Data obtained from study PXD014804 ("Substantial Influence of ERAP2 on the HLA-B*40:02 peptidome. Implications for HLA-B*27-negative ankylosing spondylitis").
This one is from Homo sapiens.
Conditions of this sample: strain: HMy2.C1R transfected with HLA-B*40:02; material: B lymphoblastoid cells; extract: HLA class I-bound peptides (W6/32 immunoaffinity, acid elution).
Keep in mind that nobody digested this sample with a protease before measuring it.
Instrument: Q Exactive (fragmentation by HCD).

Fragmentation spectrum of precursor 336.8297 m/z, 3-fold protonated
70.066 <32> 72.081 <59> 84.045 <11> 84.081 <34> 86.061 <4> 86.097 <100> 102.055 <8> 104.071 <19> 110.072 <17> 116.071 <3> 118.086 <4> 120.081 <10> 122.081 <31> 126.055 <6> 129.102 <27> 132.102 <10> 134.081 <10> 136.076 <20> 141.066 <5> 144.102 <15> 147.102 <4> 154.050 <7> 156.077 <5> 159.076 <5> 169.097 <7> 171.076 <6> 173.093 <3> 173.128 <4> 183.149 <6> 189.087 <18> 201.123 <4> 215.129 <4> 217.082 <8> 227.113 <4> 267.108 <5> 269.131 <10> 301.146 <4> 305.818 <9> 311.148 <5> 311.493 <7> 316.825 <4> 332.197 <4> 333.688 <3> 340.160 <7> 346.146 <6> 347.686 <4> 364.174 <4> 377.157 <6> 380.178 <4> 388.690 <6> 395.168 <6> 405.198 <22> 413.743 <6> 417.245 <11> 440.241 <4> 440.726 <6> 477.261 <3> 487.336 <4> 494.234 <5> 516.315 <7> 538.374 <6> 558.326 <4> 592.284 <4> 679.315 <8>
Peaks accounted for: 84.045 [Imm-E-H2O], 86.097 [Imm-L/I], 102.055 [Imm-E], 110.072 [Imm-H], 156.077 [y1], 189.087 [a2], 217.082 [b2], 227.113 [y2], 340.160 [y6²⁺], 364.174 [y3], 477.261 [y4], 592.284 [y5], 679.315 [y6]
Top candidate: SELSDLHAH (0.99)
Mods: none
Matched intensity: 29%
Bonds covered: 7 of 8
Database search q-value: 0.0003
Stretches of unproven order: S1-E2